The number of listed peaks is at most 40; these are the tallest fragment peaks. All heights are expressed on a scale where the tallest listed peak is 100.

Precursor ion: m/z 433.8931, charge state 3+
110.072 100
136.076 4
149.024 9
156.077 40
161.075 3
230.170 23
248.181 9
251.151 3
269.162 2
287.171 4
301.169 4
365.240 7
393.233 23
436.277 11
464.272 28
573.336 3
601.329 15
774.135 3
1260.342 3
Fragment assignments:
| m/z | ion |
|---|---|
| 110.072 | H immonium |
| 136.076 | Y immonium |
| 156.077 | y1 |
| 230.170 | intact tag |
| 251.151 | y2-18 |
| 269.162 | y2 |
| 301.169 | b3^2 |
| 365.240 | a1 |
| 393.233 | b1 |
| 436.277 | a2 |
| 464.272 | b2 |
| 573.336 | a3 |
| 601.329 | b3 |
Proposed peptides:
  [+229.1629]-YAHLGMELH	near certain
Modifications: a TMT 6/10/11-plex tag on the N-terminus | Formula: C56[13C]4H91N14[15N]O15S | Precursor error: -5.3 ppm | Cleavages seen: 5 of 8 | Measured neutral mass: 1298.657 Da | Specificity: one end was not made by the enzyme | Order not shown by the fragments: L4-E7

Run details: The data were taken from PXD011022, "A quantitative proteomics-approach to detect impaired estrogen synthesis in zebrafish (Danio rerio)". The sample was prepared from Danio rerio. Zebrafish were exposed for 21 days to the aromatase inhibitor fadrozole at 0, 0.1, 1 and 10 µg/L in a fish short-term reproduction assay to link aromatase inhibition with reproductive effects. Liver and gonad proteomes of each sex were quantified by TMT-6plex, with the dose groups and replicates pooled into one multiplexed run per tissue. Recorded for this sample: material: liver; time: 21 days exposure. The digestion used trypsin. Which instrument? Q Exactive.